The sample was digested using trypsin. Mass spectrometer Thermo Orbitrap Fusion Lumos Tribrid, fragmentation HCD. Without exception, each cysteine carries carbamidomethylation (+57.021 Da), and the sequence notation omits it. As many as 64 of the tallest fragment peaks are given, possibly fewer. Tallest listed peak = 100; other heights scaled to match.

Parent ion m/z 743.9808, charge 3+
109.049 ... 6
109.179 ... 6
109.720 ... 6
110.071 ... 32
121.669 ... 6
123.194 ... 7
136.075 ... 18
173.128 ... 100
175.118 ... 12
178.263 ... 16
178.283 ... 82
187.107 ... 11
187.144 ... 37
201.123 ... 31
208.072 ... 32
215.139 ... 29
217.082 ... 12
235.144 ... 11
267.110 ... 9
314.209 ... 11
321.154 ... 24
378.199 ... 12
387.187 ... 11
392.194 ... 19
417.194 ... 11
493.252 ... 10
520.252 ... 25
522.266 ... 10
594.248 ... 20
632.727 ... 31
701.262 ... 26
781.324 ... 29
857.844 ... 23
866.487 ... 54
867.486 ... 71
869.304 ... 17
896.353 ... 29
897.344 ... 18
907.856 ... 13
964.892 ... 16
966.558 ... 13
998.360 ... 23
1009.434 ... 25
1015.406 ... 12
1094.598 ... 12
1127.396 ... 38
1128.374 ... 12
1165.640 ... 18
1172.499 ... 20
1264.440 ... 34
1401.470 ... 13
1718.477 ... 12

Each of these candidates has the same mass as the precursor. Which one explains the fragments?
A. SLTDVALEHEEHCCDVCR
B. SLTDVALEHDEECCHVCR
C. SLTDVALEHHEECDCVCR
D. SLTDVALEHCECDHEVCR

Option C. Matched b and y ion counts: 10 for A, 9 for B, 13 for C and 9 for D.

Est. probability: 0.99
Peak identities: y1 (175.118); y4 (594.248); y6 (869.304); y7 (998.360); y8 (1127.396); y9 (1264.440); y9^2 (632.727); y10^2 (701.262); y13^2 (857.844); y15^2 (964.892); y16^2 (1015.406); b2 (201.123); b4 (417.194); a2 (173.128); int. TDVA (387.187); imm(H) (110.071)